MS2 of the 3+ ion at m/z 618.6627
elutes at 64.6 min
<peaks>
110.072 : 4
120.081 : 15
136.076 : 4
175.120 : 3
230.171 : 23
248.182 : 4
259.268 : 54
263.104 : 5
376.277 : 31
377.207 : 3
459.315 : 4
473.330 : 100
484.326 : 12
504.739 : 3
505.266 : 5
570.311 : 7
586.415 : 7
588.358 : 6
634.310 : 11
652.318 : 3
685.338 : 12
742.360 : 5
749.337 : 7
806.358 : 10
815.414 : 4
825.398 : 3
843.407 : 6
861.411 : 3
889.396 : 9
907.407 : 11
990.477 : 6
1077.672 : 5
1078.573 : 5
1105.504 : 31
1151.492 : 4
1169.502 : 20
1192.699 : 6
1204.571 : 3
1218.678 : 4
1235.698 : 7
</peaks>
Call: [TMT6plex]-M[Oxidation]QEN[Deamidated]GTFDVLPK[TMT6plex] (99%)
Calculated mass: 1852.9646 Da; Precursor error: +0.9 ppm; Intensity explained: 71%; Backbone bonds with an ion: 10 of 11; Neutral mass: 1852.966 Da
Matched peaks: 376.277 [y1] | 473.330 [y2] | 586.415 [y3] | 377.207 [b1] | 505.266 [b2] | 634.310 [b3] | 749.337 [b4] | 806.358 [b5] | 907.407 [b6] | 1169.502 [b8] | 570.311 [b3-CH4SO] | 685.338 [b4-CH4SO] | 742.360 [b5-CH4SO] | 843.407 [b6-CH4SO] | 889.396 [b6-H2O] | 990.477 [b7-CH4SO] | 1105.504 [b8-CH4SO] | 1151.492 [b8-H2O] | 1204.571 [b9-CH4SO] | 263.104 [int. FD] | 120.081 [F immonium] | 230.171 [cleaved tag]

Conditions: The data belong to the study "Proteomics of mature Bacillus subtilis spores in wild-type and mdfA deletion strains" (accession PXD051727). Sample: Bacillus subtilis PY79. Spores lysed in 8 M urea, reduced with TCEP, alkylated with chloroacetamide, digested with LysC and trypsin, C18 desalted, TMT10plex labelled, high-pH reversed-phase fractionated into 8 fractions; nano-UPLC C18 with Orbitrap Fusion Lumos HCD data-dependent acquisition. Sample conditions: strain: PY79; material: mature spores; extract: high pH reversed-phase peptide fraction; fraction: 3. Enzyme: trypsin.